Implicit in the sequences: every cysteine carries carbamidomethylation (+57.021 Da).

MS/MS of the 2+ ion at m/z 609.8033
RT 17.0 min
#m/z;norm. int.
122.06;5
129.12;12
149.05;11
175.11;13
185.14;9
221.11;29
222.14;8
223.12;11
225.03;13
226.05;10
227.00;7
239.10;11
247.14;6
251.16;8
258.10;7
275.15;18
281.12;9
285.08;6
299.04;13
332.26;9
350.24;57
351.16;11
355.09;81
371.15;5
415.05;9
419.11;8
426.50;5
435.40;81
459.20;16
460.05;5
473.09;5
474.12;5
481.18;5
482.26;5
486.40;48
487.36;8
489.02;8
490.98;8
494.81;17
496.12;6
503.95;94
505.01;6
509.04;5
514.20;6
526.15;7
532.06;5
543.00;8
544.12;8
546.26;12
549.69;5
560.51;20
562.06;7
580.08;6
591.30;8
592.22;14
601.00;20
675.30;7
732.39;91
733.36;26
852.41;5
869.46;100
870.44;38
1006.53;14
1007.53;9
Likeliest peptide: VLHHGENAGER (confident, 99%)
Modified residues: none | Molecular formula: C50H79N19O17 | Error: +1.6 ppm | Explained intensity: 57% | Bond coverage: 7 of 10 | Source protein: Uncharacterized protein (Tb10.61.0190, Q387Q6) | Residues: 125-135 | Taxon: Trypanosoma brucei | Observed mass: 1217.592 Da | Residues whose order the peaks leave open: N7-E10
Fragment assignments:
y1	175.11
a2	185.14
b3-H2O	332.26
b3	350.24
b3 13C	351.16
y8 2+	435.40
b4	487.36
y9-H2O 2+	494.81
y9 2+	503.95
y5	546.26
y10 2+	560.51
parent-H2O 2+	601.00
y6	675.30
y7	732.39
y7 13C	733.36
y8-NH3	852.41
y8	869.46
y8 13C	870.44
y9	1006.53
y9 13C	1007.53

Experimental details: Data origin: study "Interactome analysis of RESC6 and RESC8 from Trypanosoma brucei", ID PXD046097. Source organism: Trypanosoma brucei. The sample: strain: procyclic form 29-13; material: mitochondrial extract; extract: streptavidin pulldown of biotinylated proteins; genotype: RESC6-TurboID, RESC14 RNAi. The protease here was trypsin. The peptide ions were fragmented by HCD; the mass spectrometer was Orbitrap Fusion Lumos. MS2 resolution: low (0.5 m/z tolerance).